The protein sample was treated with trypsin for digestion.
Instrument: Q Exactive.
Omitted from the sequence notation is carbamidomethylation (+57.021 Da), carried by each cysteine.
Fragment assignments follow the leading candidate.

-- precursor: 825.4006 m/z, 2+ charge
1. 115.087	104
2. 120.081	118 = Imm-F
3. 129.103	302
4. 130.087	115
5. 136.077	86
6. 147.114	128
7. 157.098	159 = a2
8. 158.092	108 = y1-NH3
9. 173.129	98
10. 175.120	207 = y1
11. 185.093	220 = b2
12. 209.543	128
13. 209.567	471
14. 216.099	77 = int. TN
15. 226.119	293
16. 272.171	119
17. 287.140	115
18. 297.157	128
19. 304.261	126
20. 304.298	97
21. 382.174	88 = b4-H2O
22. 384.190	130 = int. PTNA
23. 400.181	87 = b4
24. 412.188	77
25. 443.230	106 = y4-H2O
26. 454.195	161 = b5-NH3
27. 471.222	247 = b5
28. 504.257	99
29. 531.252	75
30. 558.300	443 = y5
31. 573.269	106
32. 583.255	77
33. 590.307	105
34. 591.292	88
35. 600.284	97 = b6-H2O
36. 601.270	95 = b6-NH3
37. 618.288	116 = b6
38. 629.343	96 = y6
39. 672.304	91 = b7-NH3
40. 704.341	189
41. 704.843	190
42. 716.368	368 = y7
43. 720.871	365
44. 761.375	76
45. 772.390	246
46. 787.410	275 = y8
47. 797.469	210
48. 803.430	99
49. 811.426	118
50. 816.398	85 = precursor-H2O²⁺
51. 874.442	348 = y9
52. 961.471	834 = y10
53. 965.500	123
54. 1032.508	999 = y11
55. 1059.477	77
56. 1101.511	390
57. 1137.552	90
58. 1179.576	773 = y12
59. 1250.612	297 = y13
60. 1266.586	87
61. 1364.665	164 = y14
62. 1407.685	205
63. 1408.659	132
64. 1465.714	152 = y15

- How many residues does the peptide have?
  Its length is 17 residues.

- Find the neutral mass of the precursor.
  1648.787 Da = 2 × (m/z − 1.00728).

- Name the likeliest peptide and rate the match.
  SPTNAFASSASAPSAQR (firm)

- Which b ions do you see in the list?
  b2, b4, b5 and b6.